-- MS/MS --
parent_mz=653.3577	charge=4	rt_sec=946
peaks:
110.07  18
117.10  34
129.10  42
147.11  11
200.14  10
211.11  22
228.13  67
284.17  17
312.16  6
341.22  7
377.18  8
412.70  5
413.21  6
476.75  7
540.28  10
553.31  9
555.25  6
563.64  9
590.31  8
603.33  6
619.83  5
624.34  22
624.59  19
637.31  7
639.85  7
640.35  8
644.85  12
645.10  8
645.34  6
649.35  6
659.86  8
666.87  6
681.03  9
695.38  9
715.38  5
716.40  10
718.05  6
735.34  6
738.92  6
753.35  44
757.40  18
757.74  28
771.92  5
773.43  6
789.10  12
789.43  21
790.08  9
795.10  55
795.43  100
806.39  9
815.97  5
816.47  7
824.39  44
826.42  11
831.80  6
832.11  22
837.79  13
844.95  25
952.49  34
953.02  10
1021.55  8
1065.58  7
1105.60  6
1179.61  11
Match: VQLTQHSKPDVVVNIKAPNEEHK
Confidence: confident
Theoretical neutral mass: 2609.3925 Da; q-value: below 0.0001; Protein match: Desulfoferrodoxin, ferrous iron-binding site (rbo, Q6LY36); Measured neutral mass: 2609.402 Da; Residues the ladder does not order: T4-Q5, H6-K8, P9-D10, P18-E21
Peak identities:
- y21(3+) 13C, 795.43
- b2, 228.13
- y21(3+), 795.10
- y7, 824.39
- y6, 753.35
- y1-H2O, 129.10
- y8, 952.49
- y20(3+) 13C, 757.74
- y15(2+), 844.95
- b2-NH3, 211.11
- internal-PDVVVN, 624.34
- Imm-H, 110.07
- y20(3+), 757.40
- y2, 284.17
- y22(3+), 837.79
- y1, 147.11
- y10, 1179.61
- a2, 200.14
- b13(2+), 716.40
- y18(3+), 681.03
- y15(3+), 563.64
- y10(2+), 590.31
- y11(2+) 13C, 640.35
- y6(2+), 377.18
- y11(2+), 639.85
- b3, 341.22
- y8(2+), 476.75
- y9, 1065.58
- y13(2+), 738.92
- b12(2+), 666.87
- b14(2+), 773.43
- y6-H2O, 735.34
- internal-PDV, 312.16
- y7(2+), 412.70

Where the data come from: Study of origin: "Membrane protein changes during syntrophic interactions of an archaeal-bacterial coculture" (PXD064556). Organisms in this study: Nitratidesulfovibrio vulgaris str. Hildenborough and Methanococcus maripaludis S2. Experimental condition: treatment: monoculture; material: whole cells; medium: CCMA medium, anaerobic, 37 °C; time: stationary phase. Cleavage enzyme: trypsin. Instrument and fragmentation method: Orbitrap Exploris 480, HCD.